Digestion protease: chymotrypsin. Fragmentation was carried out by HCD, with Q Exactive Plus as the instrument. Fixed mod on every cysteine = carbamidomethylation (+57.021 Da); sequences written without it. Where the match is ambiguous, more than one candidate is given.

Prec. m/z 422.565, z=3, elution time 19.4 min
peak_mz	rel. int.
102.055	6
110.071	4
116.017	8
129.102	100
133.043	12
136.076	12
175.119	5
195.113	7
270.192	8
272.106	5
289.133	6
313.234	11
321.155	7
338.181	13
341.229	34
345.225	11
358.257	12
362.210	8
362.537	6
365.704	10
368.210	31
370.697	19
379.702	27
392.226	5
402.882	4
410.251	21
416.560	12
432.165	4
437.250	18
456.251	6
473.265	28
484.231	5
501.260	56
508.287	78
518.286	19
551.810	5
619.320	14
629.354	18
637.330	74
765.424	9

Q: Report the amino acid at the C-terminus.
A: Tyrosine, symbol Y.

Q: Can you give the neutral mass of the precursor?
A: 1264.673 Da, the result of (m/z minus 1.00728) times 3.

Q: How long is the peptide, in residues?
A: Residues: 10.

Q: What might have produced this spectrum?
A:
* RLACKEAVRY | 99%

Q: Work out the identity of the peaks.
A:
| m/z | ion |
|---|---|
| 102.055 | Imm-E |
| 133.043 | Imm-C(cam) |
| 136.076 | Imm-Y |
| 270.192 | b2 |
| 289.133 | internal CK |
| 313.234 | a3 |
| 321.155 | y2-NH3 |
| 338.181 | y2 |
| 341.229 | b3 |
| 370.697 | b6-H2O²⁺ |
| 379.702 | b6²⁺ |
| 416.560 | precursor-H2O³⁺ |
| 437.250 | y3 |
| 473.265 | a4 |
| 484.231 | b4-NH3 |
| 501.260 | b4 |
| 508.287 | y4 |
| 619.320 | y5-H2O |
| 629.354 | b5 |
| 637.330 | y5 |
| 765.424 | y6 |